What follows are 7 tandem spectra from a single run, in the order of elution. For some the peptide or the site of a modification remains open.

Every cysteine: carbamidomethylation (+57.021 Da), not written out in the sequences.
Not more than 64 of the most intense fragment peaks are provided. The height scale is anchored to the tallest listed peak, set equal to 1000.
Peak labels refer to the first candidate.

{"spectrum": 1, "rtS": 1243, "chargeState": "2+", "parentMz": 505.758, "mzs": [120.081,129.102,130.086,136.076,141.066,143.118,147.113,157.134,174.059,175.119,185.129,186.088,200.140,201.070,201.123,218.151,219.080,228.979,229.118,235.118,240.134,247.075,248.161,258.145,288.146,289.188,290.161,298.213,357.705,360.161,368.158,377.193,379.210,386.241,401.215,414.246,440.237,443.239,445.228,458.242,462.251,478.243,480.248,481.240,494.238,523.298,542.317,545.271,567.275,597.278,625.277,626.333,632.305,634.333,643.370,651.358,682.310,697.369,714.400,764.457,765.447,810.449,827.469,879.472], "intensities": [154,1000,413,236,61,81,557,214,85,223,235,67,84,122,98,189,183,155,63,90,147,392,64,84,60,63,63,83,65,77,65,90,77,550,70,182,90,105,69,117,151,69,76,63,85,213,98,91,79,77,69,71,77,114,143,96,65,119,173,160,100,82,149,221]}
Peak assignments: y1-H2O 129.102; y1-NH3 130.086; y1 147.113; y2-H2O 200.140; y2-NH3 201.123; y2 218.151; a2 219.080; internal-PAA 240.134; b2 247.075; y3 289.188; b3 360.161; internal-HPAA 377.193; internal-LQH 379.210; y4 386.241; y8++ 440.237; internal-DLQH 494.238; y5 523.298; b5 625.277; y6-NH3 634.333; y6 651.358; y8 879.472
Match: MDLQHPAAK
Estimated probability: 99%
Close rivals: none close

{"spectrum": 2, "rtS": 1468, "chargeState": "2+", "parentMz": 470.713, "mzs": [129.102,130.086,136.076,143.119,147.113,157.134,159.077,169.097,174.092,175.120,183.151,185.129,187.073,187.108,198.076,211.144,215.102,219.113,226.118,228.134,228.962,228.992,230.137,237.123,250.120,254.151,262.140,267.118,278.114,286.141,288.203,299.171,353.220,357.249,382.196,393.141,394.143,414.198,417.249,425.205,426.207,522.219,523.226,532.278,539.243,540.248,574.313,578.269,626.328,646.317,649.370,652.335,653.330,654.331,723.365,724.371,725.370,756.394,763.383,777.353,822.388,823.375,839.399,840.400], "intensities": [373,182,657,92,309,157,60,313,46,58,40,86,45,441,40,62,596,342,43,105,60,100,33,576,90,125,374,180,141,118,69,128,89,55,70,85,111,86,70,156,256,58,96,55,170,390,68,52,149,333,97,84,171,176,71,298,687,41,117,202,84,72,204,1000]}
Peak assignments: immonium Y 136.076; y1 175.120; a2 267.118; y2 288.203; y3 417.249; y4 532.278; y5 646.317; y6 777.353
Match: YMNDEIR
Estimated probability: 90%
Close rivals: none close

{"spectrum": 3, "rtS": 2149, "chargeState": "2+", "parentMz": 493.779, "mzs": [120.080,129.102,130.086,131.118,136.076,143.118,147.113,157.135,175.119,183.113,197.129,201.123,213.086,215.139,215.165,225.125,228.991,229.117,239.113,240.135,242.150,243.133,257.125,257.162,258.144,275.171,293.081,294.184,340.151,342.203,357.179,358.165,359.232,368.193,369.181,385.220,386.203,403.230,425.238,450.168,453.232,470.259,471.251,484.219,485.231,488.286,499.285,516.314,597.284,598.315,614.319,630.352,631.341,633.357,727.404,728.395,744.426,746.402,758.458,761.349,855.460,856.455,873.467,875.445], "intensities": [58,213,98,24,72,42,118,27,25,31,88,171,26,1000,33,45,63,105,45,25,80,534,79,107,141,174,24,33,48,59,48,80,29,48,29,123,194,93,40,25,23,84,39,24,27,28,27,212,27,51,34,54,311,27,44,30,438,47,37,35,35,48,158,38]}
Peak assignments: y1-H2O 129.102; y1-NH3 130.086; y1 147.113; internal-LD-CO 201.123; a2 215.139; b2-H2O 225.125; internal-LD 229.117; internal-IQ 242.150; b2 243.133; internal-QQ 257.125; y2-H2O 257.162; y2-NH3 258.144; y2 275.171; internal-LDI 342.203; internal-DIQ 357.179; y3-H2O 385.220; y3-NH3 386.203; y3 403.230; b4-H2O 453.232; internal-LDIQ 470.259; y4-NH3 499.285; y4 516.314; y5-NH3 614.319; y5 631.341; y6-NH3 727.404; y6 744.426; y7-H2O 855.460; y7 873.467
Match: LELDIQQK
Estimated probability: 99%
Close rivals: none close

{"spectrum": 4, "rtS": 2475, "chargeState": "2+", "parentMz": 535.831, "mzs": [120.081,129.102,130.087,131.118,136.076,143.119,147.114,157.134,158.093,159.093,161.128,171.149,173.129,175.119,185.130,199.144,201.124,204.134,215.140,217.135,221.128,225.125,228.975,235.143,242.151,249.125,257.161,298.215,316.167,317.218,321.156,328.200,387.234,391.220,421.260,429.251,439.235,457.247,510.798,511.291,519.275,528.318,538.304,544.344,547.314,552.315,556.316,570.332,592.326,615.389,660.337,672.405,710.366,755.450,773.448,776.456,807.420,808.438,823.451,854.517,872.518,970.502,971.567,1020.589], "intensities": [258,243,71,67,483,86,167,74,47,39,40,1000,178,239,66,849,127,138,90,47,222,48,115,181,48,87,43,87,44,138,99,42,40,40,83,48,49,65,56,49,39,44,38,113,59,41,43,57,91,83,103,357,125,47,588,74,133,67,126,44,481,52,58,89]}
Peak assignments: y1-H2O 129.102; y1-NH3 130.087; y1 147.114; a2 171.149; internal-VT-CO 173.129; b2 199.144; internal-VT 201.124; y2 204.134; b3 298.215; y3 317.218; y9++ 387.234; y6 544.344; y7 615.389; y8 672.405; y9-H2O 755.450; y9 773.448; y10-H2O 854.517; y10 872.518
Match: VVVTGAGGLLGK
Estimated probability: 99%
Close rivals: none close

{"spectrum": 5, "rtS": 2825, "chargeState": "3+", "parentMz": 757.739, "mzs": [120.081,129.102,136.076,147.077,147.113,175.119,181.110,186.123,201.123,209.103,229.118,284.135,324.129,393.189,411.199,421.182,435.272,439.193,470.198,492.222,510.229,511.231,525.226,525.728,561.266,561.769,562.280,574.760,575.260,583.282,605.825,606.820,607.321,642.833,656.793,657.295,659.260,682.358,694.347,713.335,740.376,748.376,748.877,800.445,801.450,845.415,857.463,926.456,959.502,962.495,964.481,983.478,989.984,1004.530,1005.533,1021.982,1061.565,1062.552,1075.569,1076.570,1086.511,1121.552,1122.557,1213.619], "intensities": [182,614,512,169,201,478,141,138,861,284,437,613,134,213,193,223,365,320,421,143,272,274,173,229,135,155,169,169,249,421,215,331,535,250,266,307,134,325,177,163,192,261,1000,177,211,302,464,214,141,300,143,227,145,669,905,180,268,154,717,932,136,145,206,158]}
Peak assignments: y1-H2O 129.102; y1 147.113; b3-H2O++ 175.119; b11++ 605.825; b8 926.456; y10 962.495; b9 983.478; y11 1061.565
Match: RLPVTDEDGKVVGMVTAADAVK
Estimated probability: 60%
Close rivals: none close

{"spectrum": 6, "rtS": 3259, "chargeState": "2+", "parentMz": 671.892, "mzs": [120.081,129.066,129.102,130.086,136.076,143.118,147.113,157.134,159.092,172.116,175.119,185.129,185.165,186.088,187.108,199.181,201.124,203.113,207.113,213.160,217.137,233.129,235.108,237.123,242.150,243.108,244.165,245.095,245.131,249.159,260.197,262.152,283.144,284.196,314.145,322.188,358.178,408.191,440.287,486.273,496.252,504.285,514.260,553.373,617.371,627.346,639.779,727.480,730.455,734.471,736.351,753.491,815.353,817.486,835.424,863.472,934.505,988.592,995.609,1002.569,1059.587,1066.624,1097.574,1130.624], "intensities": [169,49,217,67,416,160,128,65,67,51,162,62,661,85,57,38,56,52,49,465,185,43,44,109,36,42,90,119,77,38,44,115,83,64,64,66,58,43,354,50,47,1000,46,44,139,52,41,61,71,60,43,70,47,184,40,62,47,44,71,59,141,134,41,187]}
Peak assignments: internal-AG 129.066; y1-H2O 129.102; y1-NH3 130.086; y1 147.113; internal-LA-CO 157.134; internal-LA 185.129; a2 185.165; internal-GQ 186.088; internal-SL 201.124; b2 213.160; internal-LAG 242.150; internal-GGQ 243.108; internal-PM(+15.99) 245.095; y2 260.197; b3 284.196; internal-AGGQ 314.145; internal-IPM(+15.99) 358.178; y4-CH4SO 440.287; y4-H2O 486.273; y4 504.285; y5-CH4SO 553.373; y5 617.371; y6 730.455; y7-CH4SO 753.491; y7 817.486; y9 1002.569; y10 1059.587; y11-CH4SO 1066.624; y11 1130.624
Match: VLAGGQSLIPM(+15.99)LK
Estimated probability: 99%
Close rivals: none close

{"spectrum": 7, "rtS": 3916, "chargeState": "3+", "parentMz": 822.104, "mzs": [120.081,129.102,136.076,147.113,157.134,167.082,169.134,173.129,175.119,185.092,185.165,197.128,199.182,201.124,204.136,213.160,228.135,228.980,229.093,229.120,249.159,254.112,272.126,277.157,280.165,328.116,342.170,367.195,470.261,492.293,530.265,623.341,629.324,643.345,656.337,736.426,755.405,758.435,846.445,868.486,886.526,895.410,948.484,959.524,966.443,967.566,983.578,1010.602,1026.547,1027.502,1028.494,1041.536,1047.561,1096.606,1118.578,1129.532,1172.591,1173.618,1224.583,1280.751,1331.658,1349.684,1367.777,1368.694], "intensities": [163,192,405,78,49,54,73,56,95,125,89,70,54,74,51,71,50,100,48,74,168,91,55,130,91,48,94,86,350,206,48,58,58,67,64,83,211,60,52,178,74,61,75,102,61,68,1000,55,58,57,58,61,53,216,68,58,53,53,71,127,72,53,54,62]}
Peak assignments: y1-H2O 129.102; y1 147.113; internal-AGV 228.135; y4 470.261; b6 656.337; b7 755.405; y16-H2O++ 846.445; b8 868.486; b9 967.566; y10 1041.536; b10 1096.606; y11 1172.591; y13 1368.694
Match: REEIAGVIVEPVMGNMGVIPPEK
Estimated probability: 90%
Close rivals: none close
Likely also present: LYSPSIPPSDLLLTK, 2+, precursor 822.47. Ions: b2 277.157; y8 886.526; y9 983.578; y12 1280.751; y13 1367.777

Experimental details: Sample details: organism: Metallosphaera javensis and Candidatus Micrarchaeota ARM-1; material: whole cells; treatment: co-culture with symbiont ARM-1. Protease: trypsin. Fragmentation by HCD; spectra measured on Orbitrap Exploris 480.